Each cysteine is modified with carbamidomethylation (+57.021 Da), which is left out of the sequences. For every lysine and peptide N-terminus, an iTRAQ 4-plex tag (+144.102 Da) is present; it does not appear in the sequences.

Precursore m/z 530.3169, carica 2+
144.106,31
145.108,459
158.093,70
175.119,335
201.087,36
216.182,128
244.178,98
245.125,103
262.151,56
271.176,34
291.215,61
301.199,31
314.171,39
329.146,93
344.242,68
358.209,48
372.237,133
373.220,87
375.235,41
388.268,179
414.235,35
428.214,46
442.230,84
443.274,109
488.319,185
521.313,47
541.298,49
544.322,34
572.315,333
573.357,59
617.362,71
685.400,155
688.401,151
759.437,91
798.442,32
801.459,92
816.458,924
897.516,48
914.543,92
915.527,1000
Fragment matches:
816.458	y8
145.108	tag ion
175.119	y1
572.315	b5
488.319	y4
685.400	b6
688.401	y6
372.237	b3
216.182	a1
443.274	b4
245.125	y2-NH3
244.178	b1
329.146	internal-GAAE
759.437	y7
617.362	y5
158.093	y1-NH3
344.242	a3
262.151	y2
358.209	y3-NH3
521.313	precursor-H2O²⁺
375.235	y3
314.171	internal-AEI
201.087	internal-AE
544.322	a5
798.442	y8-H2O
301.199	b2
Candidate: VGAAEIISR (99%)
Mods: only the fixed ones
Elemental formula: C43[13C]3H82N13[15N]O14
Monoisotopic mass: 1058.6206 Da
Error: -1.3 ppm
Cleavages seen: 8 of 8
From protein: Splicing factor 3B subunit 1 (Sf3b1, Q99NB9)
Residues: 844-852
Neutral mass: 1058.619 Da
Stretches of unproven order: none

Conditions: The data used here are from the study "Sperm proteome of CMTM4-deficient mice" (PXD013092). In terms of species, the sample is from Mus musculus. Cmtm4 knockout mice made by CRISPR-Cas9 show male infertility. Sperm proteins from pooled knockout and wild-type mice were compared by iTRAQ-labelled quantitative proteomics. Sample conditions: material: sperm; itraq mix: Cmtm4 knockout and wild type. The digest was prepared with trypsin. Which instrument? Q Exactive.